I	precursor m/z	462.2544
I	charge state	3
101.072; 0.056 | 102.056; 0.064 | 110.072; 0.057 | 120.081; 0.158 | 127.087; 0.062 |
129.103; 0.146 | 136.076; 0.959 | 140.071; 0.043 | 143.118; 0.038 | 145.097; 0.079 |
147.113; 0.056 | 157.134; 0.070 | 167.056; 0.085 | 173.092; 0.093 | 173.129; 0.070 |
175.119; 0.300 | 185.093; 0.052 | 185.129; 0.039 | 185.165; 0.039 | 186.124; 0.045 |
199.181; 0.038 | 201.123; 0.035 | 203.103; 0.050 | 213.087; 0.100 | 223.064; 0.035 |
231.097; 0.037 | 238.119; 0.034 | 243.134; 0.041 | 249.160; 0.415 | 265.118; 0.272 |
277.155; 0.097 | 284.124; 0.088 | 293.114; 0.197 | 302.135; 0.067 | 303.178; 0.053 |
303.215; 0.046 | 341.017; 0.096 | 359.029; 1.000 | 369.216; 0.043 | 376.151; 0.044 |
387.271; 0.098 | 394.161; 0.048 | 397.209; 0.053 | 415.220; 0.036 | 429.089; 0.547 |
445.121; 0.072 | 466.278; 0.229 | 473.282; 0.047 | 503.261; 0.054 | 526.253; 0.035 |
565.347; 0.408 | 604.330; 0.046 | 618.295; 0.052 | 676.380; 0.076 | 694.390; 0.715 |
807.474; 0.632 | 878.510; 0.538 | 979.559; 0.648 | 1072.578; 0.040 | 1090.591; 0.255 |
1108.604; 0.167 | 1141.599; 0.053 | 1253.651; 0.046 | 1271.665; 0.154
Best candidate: IYETALEVYKR (almost certain, 99%)
Modifications: none
Formula: C64H101N15O19
Precursor error: +1.1 ppm
Bond coverage: 10 of 10
From protein: Protein translocase subunit SecA (secA, A0A7H8UA19)
Taxon: Enterobacter cloacae
What each peak is:
102.056: imm. E
136.076: imm. Y
145.097: int. TA-CO
157.134: int. AL-CO
173.092: int. TA
175.119: y1+
185.129: int. AL
203.103: int. ET-CO
213.087: int. ET-H2O
231.097: int. ET
243.134: int. LE
249.160: a2+
265.118: int. YE-CO
277.155: b2+
284.124: int. ETA-H2O
293.114: int. YE
302.135: int. ETA
303.215: y2+
376.151: int. YET-H2O
394.161: int. YET
415.220: int. ETAL
466.278: y3+
565.347: y4+
676.380: y5-H2O+
694.390: y5+
807.474: y6+
878.510: y7+
979.559: y8+
1090.591: y9-H2O+
1108.604: y9+
1253.651: y10-H2O+
1271.665: y10+

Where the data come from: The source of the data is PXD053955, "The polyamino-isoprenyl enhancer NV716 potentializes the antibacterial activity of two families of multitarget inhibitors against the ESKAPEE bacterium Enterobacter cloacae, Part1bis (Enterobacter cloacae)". Source species: Enterobacter cloacae. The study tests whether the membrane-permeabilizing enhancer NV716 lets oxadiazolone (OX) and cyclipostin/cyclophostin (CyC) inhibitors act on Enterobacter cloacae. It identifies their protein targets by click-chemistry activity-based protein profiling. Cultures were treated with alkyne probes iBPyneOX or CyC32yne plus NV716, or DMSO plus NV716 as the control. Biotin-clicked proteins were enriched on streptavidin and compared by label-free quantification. Sample conditions: strain: ATCC 23355; material: cell lysate; extract: streptavidin enrichment of click-labelled proteins. The peptides result from digestion with trypsin. The mass spectrometer was Q Exactive Plus. Multiply charged fragments may be listed at their singly charged m/z, since the data were charge-deconvoluted.